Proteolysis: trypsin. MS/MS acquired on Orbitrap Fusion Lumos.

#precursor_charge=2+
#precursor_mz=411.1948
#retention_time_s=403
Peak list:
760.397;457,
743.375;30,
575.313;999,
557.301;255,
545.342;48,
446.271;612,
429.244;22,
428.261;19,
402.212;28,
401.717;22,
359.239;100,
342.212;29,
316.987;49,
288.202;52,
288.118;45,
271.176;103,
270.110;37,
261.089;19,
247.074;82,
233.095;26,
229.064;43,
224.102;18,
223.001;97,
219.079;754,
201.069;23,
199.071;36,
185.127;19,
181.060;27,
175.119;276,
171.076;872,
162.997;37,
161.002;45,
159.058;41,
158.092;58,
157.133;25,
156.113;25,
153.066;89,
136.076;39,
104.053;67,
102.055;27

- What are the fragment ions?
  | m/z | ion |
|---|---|
| 175.119 | y1 |
| 288.202 | y2 |
| 359.239 | y3 |
| 446.271 | y4 |
| 575.313 | y5 |
| 247.074 | b2 |
| 158.092 | y1-NH3 |
| 271.176 | y2-NH3 |
| 342.212 | y3-NH3 |
| 428.261 | y4-H2O |
| 429.244 | y4-NH3 |
| 557.301 | y5-H2O |
| 229.064 | b2-H2O |
| 219.079 | a2 |
| 157.133 | int. AL-CO |
| 185.127 | int. AL |
| 233.095 | int. ME-CO |
| 261.089 | int. ME |
| 270.110 | int. ESA-H2O |
| 288.118 | int. ESA |
| 102.055 | Imm-E |
| 104.053 | Imm-M |

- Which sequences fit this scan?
  DMESALR, almost certain, 99%

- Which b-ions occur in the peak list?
  b2.